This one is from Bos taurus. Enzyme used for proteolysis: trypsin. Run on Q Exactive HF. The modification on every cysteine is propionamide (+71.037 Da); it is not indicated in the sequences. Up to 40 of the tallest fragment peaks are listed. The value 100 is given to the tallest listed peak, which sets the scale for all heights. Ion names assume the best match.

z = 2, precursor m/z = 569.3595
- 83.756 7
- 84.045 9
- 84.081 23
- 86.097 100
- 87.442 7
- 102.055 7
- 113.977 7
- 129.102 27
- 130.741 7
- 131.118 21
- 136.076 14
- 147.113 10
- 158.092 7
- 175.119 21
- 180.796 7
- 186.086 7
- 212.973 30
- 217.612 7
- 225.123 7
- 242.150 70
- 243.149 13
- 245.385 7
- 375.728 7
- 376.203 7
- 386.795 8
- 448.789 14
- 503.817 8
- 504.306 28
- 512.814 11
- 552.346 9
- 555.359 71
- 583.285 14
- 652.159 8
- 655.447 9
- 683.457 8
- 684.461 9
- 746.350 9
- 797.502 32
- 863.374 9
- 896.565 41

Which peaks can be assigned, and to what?
175.119: y1 | 555.359: y5 | 683.457: y6 | 797.502: y7 | 896.565: y8 | 448.789: y8 2+ | 512.814: y9 2+ | 242.150: b2 | 158.092: y1-NH3 | 504.306: y9-NH3 2+ | 225.123: b2-NH3 | 84.045: imm. Q-NH3 | 84.081: imm. K-NH3 | 86.097: imm. L/I

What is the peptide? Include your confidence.
IQVNKPAVLR - 99%

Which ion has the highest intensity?
The ion at m/z 86.097 is imm. L/I, corresponding to the immonium ion of leucine or isoleucine.

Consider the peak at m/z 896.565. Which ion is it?
At m/z 896.565: y8, corresponding to the last 8 residues (VNKPAVLR), charge 1+.

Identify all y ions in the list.
y1, y5, y6, y7, y8 and y9.